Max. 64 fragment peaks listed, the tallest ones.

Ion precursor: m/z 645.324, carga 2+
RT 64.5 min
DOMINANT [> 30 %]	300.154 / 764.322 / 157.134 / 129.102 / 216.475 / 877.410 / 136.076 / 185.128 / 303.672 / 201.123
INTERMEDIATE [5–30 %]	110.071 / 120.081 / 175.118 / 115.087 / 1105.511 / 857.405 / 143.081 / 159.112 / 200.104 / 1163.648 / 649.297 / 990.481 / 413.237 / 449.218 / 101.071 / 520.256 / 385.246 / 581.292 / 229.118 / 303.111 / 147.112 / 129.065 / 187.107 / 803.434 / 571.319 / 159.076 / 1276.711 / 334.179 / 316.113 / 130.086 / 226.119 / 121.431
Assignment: ALDLIDEAC(cam)AAK - confident, 99%
Modifications: carbamidomethylation on C9; Calculated monoisotopic mass: 1288.6333 Da; Explained intensity: 60%; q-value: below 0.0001; Taxon: Streptococcus mutans; Neutral mass: 1288.633 Da
Fragment matches: internal AA-CO at 115.087, y(1)-H2O at 129.102, y(1)-NH3 at 130.086, internal AA at 143.081, y(1) at 147.112, a(2) at 157.134, b(2) at 185.128, y(2)-NH3 at 201.123, internal LD at 229.118, b(3) at 300.154, internal AC(cam)A at 303.111, internal DEA at 316.113, a(4) at 385.246, b(4) at 413.237, y(4) at 449.218, y(5) at 520.256, y(6) at 649.297, y(7) at 764.322, y(8) at 877.410, y(9) at 990.481, y(10) at 1105.511

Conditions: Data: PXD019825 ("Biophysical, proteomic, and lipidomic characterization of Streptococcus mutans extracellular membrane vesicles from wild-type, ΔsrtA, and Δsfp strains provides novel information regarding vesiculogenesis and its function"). Sample origin: Streptococcus mutans serotype C. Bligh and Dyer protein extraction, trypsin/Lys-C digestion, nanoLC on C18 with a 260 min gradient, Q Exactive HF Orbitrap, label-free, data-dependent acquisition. For digestion, trypsin was used. The spectra were recorded on Q Exactive HF.